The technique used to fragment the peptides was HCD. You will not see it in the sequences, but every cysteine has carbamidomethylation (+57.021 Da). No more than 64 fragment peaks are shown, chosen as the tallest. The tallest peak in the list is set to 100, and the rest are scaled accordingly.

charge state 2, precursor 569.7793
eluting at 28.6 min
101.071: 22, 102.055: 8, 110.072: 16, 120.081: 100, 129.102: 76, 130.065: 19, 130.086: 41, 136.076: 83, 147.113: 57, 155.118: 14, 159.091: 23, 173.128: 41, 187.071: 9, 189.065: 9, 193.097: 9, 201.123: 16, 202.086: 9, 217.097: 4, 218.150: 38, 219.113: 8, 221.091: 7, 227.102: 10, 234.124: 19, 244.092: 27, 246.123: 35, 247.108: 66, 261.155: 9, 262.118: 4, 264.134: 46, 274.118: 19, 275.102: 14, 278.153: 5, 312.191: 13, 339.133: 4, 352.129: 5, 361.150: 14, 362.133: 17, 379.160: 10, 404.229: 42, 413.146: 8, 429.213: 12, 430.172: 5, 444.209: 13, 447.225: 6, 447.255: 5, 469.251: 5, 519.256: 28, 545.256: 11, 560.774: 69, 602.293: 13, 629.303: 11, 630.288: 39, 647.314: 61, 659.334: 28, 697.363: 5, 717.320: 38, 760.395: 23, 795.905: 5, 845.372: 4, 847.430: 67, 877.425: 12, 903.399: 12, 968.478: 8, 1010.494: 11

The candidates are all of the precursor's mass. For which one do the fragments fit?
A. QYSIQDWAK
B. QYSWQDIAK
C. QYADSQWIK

Option: A; peptide: QYSIQDWAK. b and y ions with a match: 9 for A, 6 for B and 3 for C.

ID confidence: 99%
Identified fragments: 101.071 a1, 129.102 y1-H2O, 130.086 y1-NH3, 136.076 immonium Y, 147.113 y1, 159.091 immonium W, 201.123 y2-NH3, 218.150 y2, 244.092 int(QD), 264.134 a2, 274.118 b2-H2O, 275.102 b2-NH3, 361.150 b3-H2O, 362.133 b3-NH3, 379.160 b3, 404.229 y3, 430.172 int(QDW), 444.209 int(SIQD), 519.256 y4, 560.774 prec-H2O^2, 602.293 b5-H2O, 629.303 y5-H2O, 630.288 y5-NH3, 647.314 y5, 717.320 b6-H2O, 760.395 y6, 847.430 y7, 903.399 b7-H2O, 1010.494 y8